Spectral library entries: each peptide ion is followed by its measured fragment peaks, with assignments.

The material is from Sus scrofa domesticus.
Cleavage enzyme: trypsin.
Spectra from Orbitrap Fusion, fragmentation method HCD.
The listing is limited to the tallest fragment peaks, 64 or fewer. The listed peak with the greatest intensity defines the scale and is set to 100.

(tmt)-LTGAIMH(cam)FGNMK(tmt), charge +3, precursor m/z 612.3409
102.05 6
110.07 28 imm H
120.08 9 imm F
136.08 11
167.09 19
173.15 6
173.49 34
173.50 11
175.12 8
188.16 9
199.11 9
227.10 16
230.17 100 whole tag
248.18 27
273.21 6
315.26 7 a1+
343.25 13 b1+
345.20 62
356.15 12
365.24 6
376.28 58 y1+
432.23 7
463.31 53
489.36 10
491.79 9
501.32 6 b3+
505.79 39 b7++
507.32 10 y2+
510.27 11 y6++
534.34 19
572.36 25 b4+
575.79 11 y7++
579.30 10
591.37 74
608.34 8
650.86 9
662.33 12
664.85 13 b10++
678.38 14 y4+
680.34 21
685.45 14 b5+
686.89 23
687.39 27
689.86 7
690.43 7
696.36 7 y10++
700.89 8
701.40 17
739.38 9
746.88 18 y11++
793.43 11
799.94 9
800.44 15
813.94 23
825.45 8 y5+
831.43 7
834.45 10
838.94 6
839.44 23
864.46 26
878.46 26
935.49 9
963.49 12
1019.53 7 y6+
Confidence: 0.90

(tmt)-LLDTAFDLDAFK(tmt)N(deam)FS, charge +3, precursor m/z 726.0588
120.08 100 imm F
136.08 12
169.10 7
169.13 6
173.49 41
183.15 13
191.12 6
201.12 13
211.14 7
229.12 12
230.17 78 whole tag
235.11 20 y2-H2O+
237.17 7
248.18 15
263.10 20
315.26 8 a1+
326.17 17
332.16 9
334.14 7 int. AFD
343.25 26 b1+
376.28 47
380.21 7
403.20 10
405.21 15
414.29 6
445.25 6
447.31 7
456.34 11 b2+
473.29 10
473.33 77
485.33 18
487.28 6
489.36 11
505.32 27
530.29 22
533.26 6
537.27 7
571.36 34 b3+
575.34 6
604.39 8
620.36 17 int. FK(tmt)N(deam)
632.40 16
654.40 11 b4-H2O+
672.41 33 b4+
674.41 13
691.40 14 int. DAFK(tmt)
701.44 14
703.43 8
705.43 6
715.45 9 a5+
743.45 53 b5+
745.44 22
806.42 9
818.46 29
872.47 12 y5+
889.49 16
890.51 13 b6+
943.50 8 y6+
960.53 12
973.55 12
974.57 7
1005.54 43 b7+
1058.53 7 y7+
1174.63 7
Confidence: 0.90